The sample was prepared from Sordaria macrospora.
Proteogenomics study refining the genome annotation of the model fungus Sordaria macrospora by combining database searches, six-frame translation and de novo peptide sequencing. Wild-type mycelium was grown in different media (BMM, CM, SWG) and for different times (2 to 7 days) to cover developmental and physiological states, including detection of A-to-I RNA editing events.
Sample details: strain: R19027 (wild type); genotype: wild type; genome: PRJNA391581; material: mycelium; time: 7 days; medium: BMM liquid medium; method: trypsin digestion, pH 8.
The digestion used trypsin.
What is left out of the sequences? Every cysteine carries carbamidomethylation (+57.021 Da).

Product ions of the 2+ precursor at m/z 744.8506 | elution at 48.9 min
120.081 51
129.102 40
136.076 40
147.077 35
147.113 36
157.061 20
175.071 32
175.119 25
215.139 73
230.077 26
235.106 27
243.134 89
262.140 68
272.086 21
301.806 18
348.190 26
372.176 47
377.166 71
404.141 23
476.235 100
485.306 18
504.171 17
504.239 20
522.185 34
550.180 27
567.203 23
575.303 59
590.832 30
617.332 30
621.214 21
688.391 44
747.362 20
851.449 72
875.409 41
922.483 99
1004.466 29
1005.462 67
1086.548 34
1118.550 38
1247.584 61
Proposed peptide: SSDNYAYLVVDDK, probable
Modifications: none
Monoisotopic mass: 1487.6780 Da
Mass error: +5.8 ppm
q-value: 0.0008
Protein match: hydroxyacylglutathione hydrolase (SMACR_02597, A0A8S9A722)
Location: 37-49
Protein's organism: Sordaria macrospora
What each peak is:
120.081 51 ?
129.102 40 y1-H2O
136.076 40 immonium Y
147.077 35 a2
147.113 36 y1
157.061 20 b2-H2O
175.071 32 b2
175.119 25 ?
215.139 73 ?
230.077 26 int. DN
235.106 27 int. YA
243.134 89 ?
262.140 68 y2
272.086 21 b3-H2O
301.806 18 ?
348.190 26 int. AYL
372.176 47 ?
377.166 71 y3
404.141 23 b4
476.235 100 y4
485.306 18 ?
504.171 17 ?
504.239 20 ?
522.185 34 ?
550.180 27 b5-NH3
567.203 23 b5
575.303 59 y5
590.832 30 ?
617.332 30 ?
621.214 21 b6-NH3
688.391 44 y6
747.362 20 ?
851.449 72 y7
875.409 41 ?
922.483 99 y8
1004.466 29 ?
1005.462 67 ?
1086.548 34 ?
1118.550 38 ?
1247.584 61 ?